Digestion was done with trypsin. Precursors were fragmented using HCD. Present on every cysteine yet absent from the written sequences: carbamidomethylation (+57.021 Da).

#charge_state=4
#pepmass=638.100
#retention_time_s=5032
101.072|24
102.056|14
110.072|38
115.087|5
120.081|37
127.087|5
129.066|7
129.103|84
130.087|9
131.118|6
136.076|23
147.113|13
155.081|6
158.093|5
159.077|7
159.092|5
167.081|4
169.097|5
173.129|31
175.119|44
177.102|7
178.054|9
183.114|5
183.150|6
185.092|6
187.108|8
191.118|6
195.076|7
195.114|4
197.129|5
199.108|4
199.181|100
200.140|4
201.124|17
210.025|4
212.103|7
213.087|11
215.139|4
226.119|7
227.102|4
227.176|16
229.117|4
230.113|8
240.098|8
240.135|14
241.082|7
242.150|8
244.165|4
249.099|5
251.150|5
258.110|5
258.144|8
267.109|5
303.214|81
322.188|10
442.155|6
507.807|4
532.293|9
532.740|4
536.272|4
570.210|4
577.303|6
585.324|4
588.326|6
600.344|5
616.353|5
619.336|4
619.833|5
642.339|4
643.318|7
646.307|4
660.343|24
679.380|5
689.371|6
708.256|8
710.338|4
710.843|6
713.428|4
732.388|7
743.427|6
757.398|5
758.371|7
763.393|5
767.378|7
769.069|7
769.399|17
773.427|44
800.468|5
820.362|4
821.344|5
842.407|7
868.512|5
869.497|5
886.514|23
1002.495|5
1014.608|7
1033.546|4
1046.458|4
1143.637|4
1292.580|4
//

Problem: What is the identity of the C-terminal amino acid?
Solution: Arginine, symbol R.

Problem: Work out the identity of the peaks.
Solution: 101.072 imm. Q | 102.056 imm. E | 110.072 imm. H | 158.093 y1-17 | 175.119 y1 | 199.181 a2 | 201.124 int. VE-28 | 227.176 b2 | 229.117 int. VE | 230.113 int. QE-28 | 240.098 int. QE-18 | 240.135 int. EK-18 | 242.150 int. IQ | 251.150 int. HL | 258.110 int. QE | 258.144 int. EK | 303.214 y2 | 507.807 y8^2+ | 642.339 y5-18 | 643.318 y5-17 | 660.343 y5 | 679.380 y11^2+ | 689.371 y17^3+ | 732.388 y18^3+ | 743.427 y12^2+ | 773.427 y6 | 886.514 y7 | 1014.608 y8 | 1033.546 y17^2+

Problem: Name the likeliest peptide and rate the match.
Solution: LIQESDQHLKDVEKILQNDKR [99%]

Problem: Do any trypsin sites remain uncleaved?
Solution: Yes, 3; the enzyme did not cut after K10, K14 and K20.